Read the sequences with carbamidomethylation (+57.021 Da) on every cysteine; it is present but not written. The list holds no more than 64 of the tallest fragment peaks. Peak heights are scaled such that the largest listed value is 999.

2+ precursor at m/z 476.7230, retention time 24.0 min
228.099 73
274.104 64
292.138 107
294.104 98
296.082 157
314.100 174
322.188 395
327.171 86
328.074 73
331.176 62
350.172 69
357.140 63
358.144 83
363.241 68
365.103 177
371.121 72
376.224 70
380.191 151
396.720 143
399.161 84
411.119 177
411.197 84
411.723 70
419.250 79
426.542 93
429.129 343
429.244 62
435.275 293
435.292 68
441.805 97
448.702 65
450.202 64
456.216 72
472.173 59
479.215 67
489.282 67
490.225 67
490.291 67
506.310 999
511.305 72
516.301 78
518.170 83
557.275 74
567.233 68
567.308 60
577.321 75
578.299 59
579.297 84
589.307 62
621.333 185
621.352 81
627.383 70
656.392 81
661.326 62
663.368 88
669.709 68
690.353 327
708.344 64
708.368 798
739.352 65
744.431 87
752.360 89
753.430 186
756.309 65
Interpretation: EDSDALFR
Estimated confidence: very high, 99%
Formula: C40H61N11O16
Calculated mass: 951.4298 Da
Explained intensity: 45%
Cleavages seen: 5 of 7
Protein match: Peptidoglycan-binding protein (BruAb2_0410, Q578U5)
Residues: 161-168
Species: Brucella abortus
Identified fragments:
228.099 73 none
274.104 64 internal SDA
292.138 107 none
294.104 98 none
296.082 157 none
314.100 174 b3-H2O+
322.188 395 y2+
327.171 86 none
328.074 73 none
331.176 62 none
350.172 69 none
357.140 63 none
358.144 83 none
363.241 68 none
365.103 177 none
371.121 72 none
376.224 70 none
380.191 151 none
396.720 143 none
399.161 84 none
411.119 177 none
411.197 84 none
411.723 70 none
419.250 79 none
426.542 93 none
429.129 343 b4-H2O+
429.244 62 none
435.275 293 y3+
435.292 68 none
441.805 97 none
448.702 65 none
450.202 64 none
456.216 72 none
472.173 59 none
479.215 67 none
489.282 67 y4-NH3+
490.225 67 none
490.291 67 none
506.310 999 y4+
511.305 72 none
516.301 78 none
518.170 83 b5+
557.275 74 none
567.233 68 none
567.308 60 none
577.321 75 none
578.299 59 none
579.297 84 none
589.307 62 none
621.333 185 y5+
621.352 81 none
627.383 70 none
656.392 81 none
661.326 62 none
663.368 88 none
669.709 68 none
690.353 327 y6-H2O+
708.344 64 none
708.368 798 y6+
739.352 65 none
744.431 87 none
752.360 89 none
753.430 186 none
756.309 65 none

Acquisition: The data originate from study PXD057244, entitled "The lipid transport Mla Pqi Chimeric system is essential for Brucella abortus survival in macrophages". This sample is of Brucella abortus origin. Conditions of this sample: material: cell lysate; extract: Strep-tag affinity pull-down of MpcA (MagStrep XT beads). Protein digestion was performed with trypsin. Mass spectrometer used: timsTOF Pro.